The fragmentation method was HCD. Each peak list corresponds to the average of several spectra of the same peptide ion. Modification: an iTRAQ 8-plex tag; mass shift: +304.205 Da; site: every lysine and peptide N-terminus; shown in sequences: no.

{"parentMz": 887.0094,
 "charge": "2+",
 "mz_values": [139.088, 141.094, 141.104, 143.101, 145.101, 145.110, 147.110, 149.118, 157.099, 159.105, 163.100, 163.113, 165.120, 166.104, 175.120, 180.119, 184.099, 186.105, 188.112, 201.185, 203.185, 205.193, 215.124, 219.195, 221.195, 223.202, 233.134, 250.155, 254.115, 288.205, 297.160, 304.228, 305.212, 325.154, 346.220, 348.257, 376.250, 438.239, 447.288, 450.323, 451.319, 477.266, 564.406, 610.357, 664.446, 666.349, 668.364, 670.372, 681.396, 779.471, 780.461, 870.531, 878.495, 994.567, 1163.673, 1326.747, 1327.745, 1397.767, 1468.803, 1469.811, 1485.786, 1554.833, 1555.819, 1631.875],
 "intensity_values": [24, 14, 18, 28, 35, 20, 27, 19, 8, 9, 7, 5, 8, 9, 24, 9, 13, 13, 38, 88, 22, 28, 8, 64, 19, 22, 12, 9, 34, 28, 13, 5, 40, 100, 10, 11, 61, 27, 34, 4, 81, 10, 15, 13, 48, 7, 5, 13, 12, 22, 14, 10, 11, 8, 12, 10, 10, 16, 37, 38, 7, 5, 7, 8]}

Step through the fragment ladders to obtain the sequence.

Precursor m/z 887.0094 at 2+ works out to 1772.004 Da neutral mass.

y series, C-terminal end first, starting from the mass of water plus a proton (19.018):
y1 175.120: +156.102 = R
y3 664.446: +489.326 = a gap that could be G + K(+304.21)
y4 779.471: +115.025 = D
y(n) 1163.673: +384.202 = a stretch that the mass alone does not identify
y(n) 1326.747: +163.074 = Y
y(n) 1397.767: +71.020 = A
Last y -> MH+ (whole peptide): 375.24 = A with the terminal +304.21

For the b series, read from the N-terminus and start from a proton (1.007):
b1 376.250: +375.243 = A with the terminal +304.21
b2 447.288: +71.038 = A
b3 610.357: +163.069 = Y
b4 681.396: +71.039 = A
b5 780.461: +99.065 = V
b7 994.567: +214.106 = a gap that could be D + V

These singly charged ions give only part of the sequence: AAYAV<214.106>D<489.326>R.

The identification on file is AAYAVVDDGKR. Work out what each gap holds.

- VD: calculated 214.095, observed 214.106
- GK(itraq8): calculated 489.322, observed 489.326
The peptide's calculated mass is 1772.004 Da.

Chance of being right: 99%
Assignments: 175.120 [y1], 305.212 [tag ion], 348.257 [a1], 376.250 [b1], 447.288 [b2], 610.357 [b3], 664.446 [y3], 681.396 [b4], 779.471 [y4], 780.461 [b5], 878.495 [parent-NH3²⁺], 994.567 [b7], 1163.673 [y8], 1326.747 [y9], 1327.745 [y9+i], 1397.767 [y10]